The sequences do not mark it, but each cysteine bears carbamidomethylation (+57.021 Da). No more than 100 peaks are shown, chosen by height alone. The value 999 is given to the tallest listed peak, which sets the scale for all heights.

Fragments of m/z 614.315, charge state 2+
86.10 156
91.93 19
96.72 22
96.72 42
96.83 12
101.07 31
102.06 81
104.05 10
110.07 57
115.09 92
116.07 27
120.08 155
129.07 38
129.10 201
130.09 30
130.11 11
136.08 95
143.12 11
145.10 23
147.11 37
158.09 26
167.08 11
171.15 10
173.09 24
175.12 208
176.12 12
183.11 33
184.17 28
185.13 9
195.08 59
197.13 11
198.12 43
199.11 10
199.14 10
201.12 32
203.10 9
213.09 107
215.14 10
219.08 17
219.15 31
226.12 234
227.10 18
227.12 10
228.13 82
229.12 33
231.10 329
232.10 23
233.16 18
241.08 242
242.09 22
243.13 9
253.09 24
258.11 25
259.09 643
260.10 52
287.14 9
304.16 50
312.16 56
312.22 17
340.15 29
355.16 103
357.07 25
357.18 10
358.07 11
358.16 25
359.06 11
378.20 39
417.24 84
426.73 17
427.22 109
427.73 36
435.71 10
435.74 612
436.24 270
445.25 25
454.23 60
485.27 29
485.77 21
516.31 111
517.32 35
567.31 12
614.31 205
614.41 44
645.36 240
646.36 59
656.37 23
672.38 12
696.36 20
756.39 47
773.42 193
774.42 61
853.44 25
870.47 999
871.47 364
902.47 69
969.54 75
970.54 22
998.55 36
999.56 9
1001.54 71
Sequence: EEVPQEVIER, confident, 99%
Modifications: none; Calculated monoisotopic mass: 1226.6143 Da; Intensity explained: 78%; From protein: Elongation factor Ts (tsf, L7VPI5); Location: 133-142; Protein's organism: Thermoclostridium stercorarium; Residues the ladder does not order: none
Peaks accounted for: 870.47 (y7), 259.09 (b2), 435.74 (y7++), 871.47 (y7 13C), 231.10 (a2), 436.24 (y7++ 13C), 241.08 (b2-H2O), 645.36 (y5), 226.12 (PQ internal), 175.12 (y1), 614.31 (p++), 773.42 (y6), 86.10 (Imm-L/I), 516.31 (y4), 427.22 (y7-NH3++), 355.16 (PQE internal), 417.24 (y3), 102.06 (a1), 969.54 (y8), 774.42 (y6 13C), 454.23 (EVPQ internal), 646.36 (y5 13C), 260.10 (b2 13C), 304.16 (y2), 756.39 (y6-NH3), 198.12 (PQ-CO internal), 378.20 (y6-H2O++), 427.73 (y7-NH3++ 13C), 517.32 (y4 13C), 229.12 (EV internal), 201.12 (EV-CO internal), 101.07 (Imm-Q), 485.27 (y8++), 340.15 (b3-H2O), 158.09 (y1-NH3), 358.16 (b3), 258.11 (QE internal), 853.44 (y7-NH3), 232.10 (a2 13C), 242.09 (b2-H2O 13C), 970.54 (y8 13C), 485.77 (y8++ 13C), 696.36 (PQEVIE internal), 426.73 (y7-H2O++), 567.31 (PQEVI internal), 176.12 (y1 13C), 197.13 (VP internal), 227.12 (PQ internal 13C), 357.18 (QEV internal), 215.14 (IE-CO internal), 243.13 (IE internal), 287.14 (y2-NH3)

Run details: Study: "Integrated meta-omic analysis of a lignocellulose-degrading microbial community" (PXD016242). Experimental condition: organism: SEM1b microbial consortium (Ruminiclostridium thermocellum, Coprothermobacter proteolyticus, Methanothermobacter thermautotrophicus and others); material: cells from culture; medium: spruce cellulose medium; time: 13 h. For digestion, trypsin was used. The peptide ions were fragmented by HCD; the mass spectrometer was Q Exactive.